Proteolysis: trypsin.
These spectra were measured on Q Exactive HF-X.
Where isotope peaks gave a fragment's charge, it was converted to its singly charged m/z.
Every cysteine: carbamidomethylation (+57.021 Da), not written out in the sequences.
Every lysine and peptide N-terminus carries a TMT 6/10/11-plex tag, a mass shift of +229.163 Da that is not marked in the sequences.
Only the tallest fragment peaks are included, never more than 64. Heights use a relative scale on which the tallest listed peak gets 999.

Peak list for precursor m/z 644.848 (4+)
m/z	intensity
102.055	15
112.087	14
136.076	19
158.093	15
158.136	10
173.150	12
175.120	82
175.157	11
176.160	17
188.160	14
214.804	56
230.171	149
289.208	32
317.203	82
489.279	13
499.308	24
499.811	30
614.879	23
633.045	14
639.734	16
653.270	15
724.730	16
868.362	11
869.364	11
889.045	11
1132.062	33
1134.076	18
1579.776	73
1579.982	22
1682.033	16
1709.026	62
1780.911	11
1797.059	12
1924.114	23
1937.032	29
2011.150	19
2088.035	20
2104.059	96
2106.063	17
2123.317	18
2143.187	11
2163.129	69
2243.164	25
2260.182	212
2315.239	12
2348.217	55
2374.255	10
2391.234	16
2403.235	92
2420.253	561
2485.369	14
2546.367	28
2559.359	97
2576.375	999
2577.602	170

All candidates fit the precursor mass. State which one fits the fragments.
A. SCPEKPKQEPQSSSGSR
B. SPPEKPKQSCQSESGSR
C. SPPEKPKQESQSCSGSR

C: SPPEKPKQESQSCSGSR. b and y ions that find a matching peak: 4 for A, 9 for B and 14 for C.

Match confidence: secure
Annotation: 2576.38 [precursor], 2260.18 [y16], 230.17 [whole tag], 317.20 [b1], 175.12 [y1], 1579.78 [y12], 2163.13 [y15], 1709.03 [b9], 289.21 [a1], 499.81 [b5++ iso1], 1937.03 [y13], 2243.16 [y16-NH3], 499.31 [b5++], 1924.11 [b11], 1579.98 [b8], 2011.15 [b12], 158.09 [y1-NH3], 653.27 [y6], 102.06 [immonium E], 112.09 [immonium R-NH3], 2315.24 [b15], 869.36 [y8 iso1], 868.36 [y8]